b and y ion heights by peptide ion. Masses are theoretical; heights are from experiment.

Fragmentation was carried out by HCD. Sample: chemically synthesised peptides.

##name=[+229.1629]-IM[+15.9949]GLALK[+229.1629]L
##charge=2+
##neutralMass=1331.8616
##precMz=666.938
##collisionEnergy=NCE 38
m/z,Intensity,ion
343.254,100,b1
489.360,45,y2
490.290,14,b2
547.311,7,b3
601.391,28,b7^2+
602.444,38,y3
660.395,14,b4
673.481,41,y4
731.432,14,b5
786.565,10,y5
843.586,38,y6
990.622,10,y7

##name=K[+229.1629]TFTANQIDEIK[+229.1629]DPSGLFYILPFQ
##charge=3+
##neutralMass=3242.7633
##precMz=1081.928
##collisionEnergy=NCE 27
m/z,Intensity,ion
147.076,13,y1
294.145,10,y2
391.198,100,y3
504.282,26,y4
510.787,2,b7^2+
567.329,2,b8^2+
689.364,3,b10^2+
745.906,2,b11^2+
877.490,18,y13^2+
924.535,9,b12^2+
982.049,17,b13^2+
1074.091,3,b15^2+
1159.144,6,b17^2+
1232.678,5,b18^2+
1233.660,10,y19^2+
1314.210,9,b19^2+
1370.752,14,b20^2+
1427.294,22,b21^2+

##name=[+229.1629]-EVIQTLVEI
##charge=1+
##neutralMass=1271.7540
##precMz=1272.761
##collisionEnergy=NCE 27
m/z,Intensity,ion
359.213,10,b1
458.281,21,b2
571.365,28,b3
699.424,35,b4
702.403,2,y6
800.472,45,b5
913.556,71,b6
1012.624,100,b7
1141.667,79,b8

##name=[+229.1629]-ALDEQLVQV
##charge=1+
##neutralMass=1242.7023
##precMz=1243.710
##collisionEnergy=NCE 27
m/z,Intensity,ion
301.207,5,b1
414.291,9,b2
529.318,32,b3
658.361,18,b4
786.419,41,b5
899.504,76,b6
998.572,100,b7
1126.631,48,b8

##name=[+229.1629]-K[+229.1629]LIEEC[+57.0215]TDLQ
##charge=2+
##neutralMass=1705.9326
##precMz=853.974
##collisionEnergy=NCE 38
m/z,Intensity,ion
147.076,19,y1
260.160,7,y2
536.344,17,b5^2+
587.428,11,b1
616.360,16,b6^2+
666.883,7,b7^2+
700.512,8,b2
724.397,100,b8^2+
780.939,3,b9^2+
813.596,6,b3
942.639,6,b4
1071.681,5,b5
1231.712,1,b6
1447.787,5,b8

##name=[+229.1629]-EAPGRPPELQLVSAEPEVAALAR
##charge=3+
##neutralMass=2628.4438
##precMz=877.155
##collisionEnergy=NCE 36
m/z,Intensity,ion
175.119,31,y1
359.213,31,b1
370.716,15,b5^2+
430.250,31,b2
501.314,8,y5
532.290,23,b8^2+
600.383,23,y6
652.862,38,b10^2+
709.404,46,b11^2+
740.425,8,b5
758.938,38,b12^2+
802.454,31,b13^2+
826.478,92,y8
837.972,23,b14^2+
902.494,100,b15^2+
945.520,15,y18^2+
955.521,15,y9
1015.541,38,b17^2+
1026.558,15,y10
1065.076,8,b18^2+
1100.608,38,y21^2+
1113.590,62,y11
1136.113,38,b20^2+
1212.658,31,y12
1228.173,8,b22^2+
1325.742,15,y13
1566.885,8,y15
1890.033,8,y18